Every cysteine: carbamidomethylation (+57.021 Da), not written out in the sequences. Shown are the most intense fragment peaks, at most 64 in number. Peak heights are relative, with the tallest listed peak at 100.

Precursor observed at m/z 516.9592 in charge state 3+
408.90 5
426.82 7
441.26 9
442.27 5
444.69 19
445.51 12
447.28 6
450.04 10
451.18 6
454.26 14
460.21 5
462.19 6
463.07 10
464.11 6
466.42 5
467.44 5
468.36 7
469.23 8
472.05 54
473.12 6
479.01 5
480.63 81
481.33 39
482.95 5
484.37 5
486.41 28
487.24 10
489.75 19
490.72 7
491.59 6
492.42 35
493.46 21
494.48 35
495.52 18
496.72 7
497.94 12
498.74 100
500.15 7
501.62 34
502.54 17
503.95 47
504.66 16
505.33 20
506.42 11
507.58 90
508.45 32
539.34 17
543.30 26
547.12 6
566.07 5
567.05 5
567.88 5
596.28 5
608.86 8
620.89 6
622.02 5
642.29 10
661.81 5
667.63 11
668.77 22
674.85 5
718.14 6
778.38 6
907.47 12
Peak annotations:
472.05: y3 +YQR[Label:13C(6)]
543.30: y4 +A
642.29: y5 +V
778.38: b7
907.47: b8 +E
503.95: b9 2+ +V
620.89: b11 2+ +AY
454.26: b8 2+ or y3-H2O
473.12: y3 M+1
Candidates, best first:
1. LGFHLPLEVAYQR[Label:13C(6)], 0.99
Mods: a heavy SILAC label on R13
Molecular formula: C67[13C]6H111N19O18
Monoisotopic mass: 1547.8556 Da
Error: +0.1 ppm
Explained intensity: 17%
Cleavages seen: 5 of 12
Protein match: Plectin (Plec, Q9QXS1)
Measured neutral mass: 1547.856 Da
Order not shown by the fragments: L1-L7, Q12-R13

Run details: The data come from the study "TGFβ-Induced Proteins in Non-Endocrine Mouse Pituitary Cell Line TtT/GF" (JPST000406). The origin of the sample is Mus musculus. Sample conditions: strain: TtT/GF; material: cultured cells; silac mix: vehicle (light) and TGFβ (heavy); fraction: fraction 15. Protease used: trypsin. The measurements were made on LTQ Orbitrap. MS2 resolution: low (0.5 m/z tolerance).